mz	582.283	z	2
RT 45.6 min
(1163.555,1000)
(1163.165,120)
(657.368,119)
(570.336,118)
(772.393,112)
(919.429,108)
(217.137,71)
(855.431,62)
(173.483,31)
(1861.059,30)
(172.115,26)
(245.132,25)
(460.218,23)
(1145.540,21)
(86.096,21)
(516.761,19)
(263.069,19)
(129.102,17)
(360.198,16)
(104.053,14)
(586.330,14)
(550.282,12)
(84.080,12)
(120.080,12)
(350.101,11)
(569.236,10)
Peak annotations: imm L/I at 86.10, imm M at 104.05, a2 at 217.14, b2 at 245.13, int M[Oxidation]DS at 350.10, y3 at 360.20, y8^2 at 460.22, y9^2 at 516.76, precursor-CH4SO^2 at 550.28, y5 at 570.34, y6 at 657.37, y7 at 772.39, y8-CH4SO at 855.43, y8 at 919.43, precursor at 1163.56
Possible sequences:
  MLM[Oxidation]DSPLNRA - 99%
Modifications: oxidation on M3; Chemical formula: C47H82N14O16S2; Calculated mass: 1162.5475 Da; Explained intensity: 85%; Cleavages seen: 6 of 9; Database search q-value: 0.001; Protein match: Ribosomal RNA small subunit methyltransferase NEP1 (EMG1, Q92979); Residues: 94-103

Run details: The sample was prepared from Homo sapiens. Conditions of this sample: run type: fraction series; strain: SK-N-MC expressing HLA-A*02:01; material: cells; health: Ewing sarcoma; treatment: untreated; extract: HLA class I peptides (bb7.2 immunoprecipitation); fraction: 10. The spectra come from peptides that were not subjected to protease digestion. For these measurements the instrument was Orbitrap Fusion.